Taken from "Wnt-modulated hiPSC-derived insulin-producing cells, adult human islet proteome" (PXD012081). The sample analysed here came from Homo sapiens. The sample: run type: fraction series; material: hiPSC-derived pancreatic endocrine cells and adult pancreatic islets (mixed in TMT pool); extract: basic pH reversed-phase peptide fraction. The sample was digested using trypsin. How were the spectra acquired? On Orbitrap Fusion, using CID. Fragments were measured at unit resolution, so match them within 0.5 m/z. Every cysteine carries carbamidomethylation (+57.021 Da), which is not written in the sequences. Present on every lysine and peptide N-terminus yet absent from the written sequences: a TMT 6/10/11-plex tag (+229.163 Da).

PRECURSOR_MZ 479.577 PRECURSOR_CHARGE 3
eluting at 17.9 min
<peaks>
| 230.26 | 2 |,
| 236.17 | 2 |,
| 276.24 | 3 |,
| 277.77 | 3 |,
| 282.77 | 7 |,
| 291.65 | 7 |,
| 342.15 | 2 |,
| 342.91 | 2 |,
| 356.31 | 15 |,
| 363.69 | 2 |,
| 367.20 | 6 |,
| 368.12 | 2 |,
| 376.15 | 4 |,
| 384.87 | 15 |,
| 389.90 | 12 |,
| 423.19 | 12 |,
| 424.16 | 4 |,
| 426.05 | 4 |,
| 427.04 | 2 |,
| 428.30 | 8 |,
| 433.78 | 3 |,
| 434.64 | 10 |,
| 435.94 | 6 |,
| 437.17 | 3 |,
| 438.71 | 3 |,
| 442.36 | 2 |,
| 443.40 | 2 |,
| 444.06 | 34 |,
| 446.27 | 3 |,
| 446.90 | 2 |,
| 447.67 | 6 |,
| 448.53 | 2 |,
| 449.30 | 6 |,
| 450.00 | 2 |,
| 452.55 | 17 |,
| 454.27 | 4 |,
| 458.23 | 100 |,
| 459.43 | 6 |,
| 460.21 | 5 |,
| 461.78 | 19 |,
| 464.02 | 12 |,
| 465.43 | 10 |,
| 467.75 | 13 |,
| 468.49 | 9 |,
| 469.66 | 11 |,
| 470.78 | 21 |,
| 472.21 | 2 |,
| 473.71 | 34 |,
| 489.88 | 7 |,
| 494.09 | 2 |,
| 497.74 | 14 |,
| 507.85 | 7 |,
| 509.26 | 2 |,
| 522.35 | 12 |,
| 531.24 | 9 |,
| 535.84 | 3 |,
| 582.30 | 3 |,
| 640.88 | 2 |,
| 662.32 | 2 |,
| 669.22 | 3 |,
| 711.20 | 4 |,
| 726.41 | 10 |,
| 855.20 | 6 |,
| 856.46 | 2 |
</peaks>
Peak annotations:
- 276.24: y2 +TR
- 423.19: y3 +F
- 522.35: y4 +V
- 726.41: y6 +GM[+15.9949]
- 428.30: y7++ +E
- 535.84: y9++ +SQ
- 367.20: b1 +H
- 454.27: b2 +S
- 582.30: b3 +Q
- 356.31: b4++ +E
- 384.87: b5++ +G
- 458.23: b6++ +M[+15.9949]
- 507.85: b7++ +V
- 473.71: precursor-H2O+++
- 368.12: b1 13C
- 424.16: y3 13C
ID: HSQEGM[+15.9949]VFTR
Probability: 99%
Could also be: nothing close
Mods: oxidation on M6 | Elemental formula: C58[13C]4H98N17[15N]O19S | Theoretical neutral mass: 1435.7081 Da | Species: Homo sapiens | Precursor neutral mass: 1435.709 Da | Stretches of unproven order: T9-R10